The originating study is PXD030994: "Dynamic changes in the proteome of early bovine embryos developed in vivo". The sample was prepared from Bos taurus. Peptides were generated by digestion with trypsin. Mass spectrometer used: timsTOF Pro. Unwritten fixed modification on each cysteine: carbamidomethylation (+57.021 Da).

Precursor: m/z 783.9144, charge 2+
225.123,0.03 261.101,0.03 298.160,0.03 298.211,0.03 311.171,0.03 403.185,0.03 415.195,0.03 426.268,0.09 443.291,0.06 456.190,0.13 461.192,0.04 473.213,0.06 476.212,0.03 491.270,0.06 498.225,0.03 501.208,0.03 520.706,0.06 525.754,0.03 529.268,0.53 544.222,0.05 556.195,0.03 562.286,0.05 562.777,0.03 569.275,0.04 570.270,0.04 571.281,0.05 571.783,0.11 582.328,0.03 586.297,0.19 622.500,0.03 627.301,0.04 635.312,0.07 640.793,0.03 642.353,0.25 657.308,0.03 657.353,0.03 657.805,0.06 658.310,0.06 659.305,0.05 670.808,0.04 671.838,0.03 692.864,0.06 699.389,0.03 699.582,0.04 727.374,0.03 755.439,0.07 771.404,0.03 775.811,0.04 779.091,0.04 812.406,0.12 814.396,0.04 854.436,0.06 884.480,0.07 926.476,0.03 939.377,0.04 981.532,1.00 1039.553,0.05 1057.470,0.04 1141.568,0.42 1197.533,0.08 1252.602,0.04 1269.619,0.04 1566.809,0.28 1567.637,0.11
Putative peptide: LALQCPELLPEGAR [99%]
PTMs: only the fixed ones
Elemental formula: C68H115N19O21S
Calculated mass: 1565.8236 Da
Bond coverage: 8 of 13
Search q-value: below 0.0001
Organism: Bos taurus
Neutral mass: 1565.814 Da
Fragment annotation:
225.123,0.03(unassigned) 261.101,0.03(unassigned) 298.160,0.03(unassigned) 298.211,0.03(b3) 311.171,0.03(unassigned) 403.185,0.03(unassigned) 415.195,0.03(y4-NH3) 426.268,0.09(b4) 443.291,0.06(unassigned) 456.190,0.13(unassigned) 461.192,0.04(unassigned) 473.213,0.06(int ALQC) 476.212,0.03(unassigned) 491.270,0.06(y9(2+)) 498.225,0.03(unassigned) 501.208,0.03(unassigned) 520.706,0.06(unassigned) 525.754,0.03(unassigned) 529.268,0.53(y5) 544.222,0.05(unassigned) 556.195,0.03(unassigned) 562.286,0.05(y10-H2O(2+)) 562.777,0.03(y10-NH3(2+)) 569.275,0.04(b5-NH3) 570.270,0.04(unassigned) 571.281,0.05(y10(2+)) 571.783,0.11(unassigned) 582.328,0.03(unassigned) 586.297,0.19(b5) 622.500,0.03(unassigned) 627.301,0.04(unassigned) 635.312,0.07(y11(2+)) 640.793,0.03(unassigned) 642.353,0.25(y6) 657.308,0.03(unassigned) 657.353,0.03(unassigned) 657.805,0.06(unassigned) 658.310,0.06(unassigned) 659.305,0.05(unassigned) 670.808,0.04(unassigned) 671.838,0.03(unassigned) 692.864,0.06(unassigned) 699.389,0.03(unassigned) 699.582,0.04(unassigned) 727.374,0.03(y13(2+)) 755.439,0.07(y7) 771.404,0.03(unassigned) 775.811,0.04(unassigned) 779.091,0.04(unassigned) 812.406,0.12(unassigned) 814.396,0.04(unassigned) 854.436,0.06(unassigned) 884.480,0.07(y8) 926.476,0.03(unassigned) 939.377,0.04(unassigned) 981.532,1.00(y9) 1039.553,0.05(unassigned) 1057.470,0.04(unassigned) 1141.568,0.42(y10) 1197.533,0.08(unassigned) 1252.602,0.04(y11-NH3) 1269.619,0.04(y11) 1566.809,0.28(unassigned) 1567.637,0.11(unassigned)